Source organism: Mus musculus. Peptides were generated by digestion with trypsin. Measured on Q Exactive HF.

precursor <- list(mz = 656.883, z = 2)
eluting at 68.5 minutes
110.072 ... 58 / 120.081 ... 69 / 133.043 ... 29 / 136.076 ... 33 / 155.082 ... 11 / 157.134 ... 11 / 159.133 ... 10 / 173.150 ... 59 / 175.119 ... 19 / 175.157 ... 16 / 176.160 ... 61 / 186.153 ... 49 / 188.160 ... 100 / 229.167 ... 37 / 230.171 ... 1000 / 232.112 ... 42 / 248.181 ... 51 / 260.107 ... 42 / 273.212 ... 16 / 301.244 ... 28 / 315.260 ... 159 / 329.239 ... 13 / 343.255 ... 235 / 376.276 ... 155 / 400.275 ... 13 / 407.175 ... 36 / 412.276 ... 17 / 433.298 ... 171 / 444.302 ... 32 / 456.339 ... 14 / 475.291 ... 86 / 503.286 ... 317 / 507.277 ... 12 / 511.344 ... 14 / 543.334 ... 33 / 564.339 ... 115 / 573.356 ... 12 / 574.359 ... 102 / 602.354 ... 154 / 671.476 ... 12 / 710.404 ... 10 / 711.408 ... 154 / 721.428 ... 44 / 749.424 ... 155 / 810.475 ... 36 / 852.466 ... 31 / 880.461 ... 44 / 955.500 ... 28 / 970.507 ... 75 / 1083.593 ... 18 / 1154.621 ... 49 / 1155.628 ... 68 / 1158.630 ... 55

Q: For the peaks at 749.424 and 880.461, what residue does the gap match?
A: The peaks are 131.037 apart, matching methionine (M) with residue mass 131.040.

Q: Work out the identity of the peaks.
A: y1+ +K[TMT6plex] 376.28, y2+ +G 433.30, y3+ +M 564.34, y4+ +F 711.41, y5+ +V 810.48, y6+ +C[Carbamidomethyl] 970.51, b1+ +[TMT6plex]-L 343.26, b2+ +C[Carbamidomethyl] 503.29, b3+ +V 602.35, b4+ +F 749.42, b5+ +M 880.46, a1+ 315.26, a2+ 475.29, a3+ 574.36, a4+ 721.43, a5+ 852.47, int(C[Carbamidomethyl]V-CO) 232.11, int(C[Carbamidomethyl]V) 260.11, int(C[Carbamidomethyl]VF) 407.18, imm(F) 120.08, imm(C(cam)) 133.04, tag ion 230.17

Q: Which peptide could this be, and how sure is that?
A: [TMT6plex]-LC[Carbamidomethyl]VFMGK[TMT6plex], almost certain

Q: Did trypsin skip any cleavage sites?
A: No site was missed.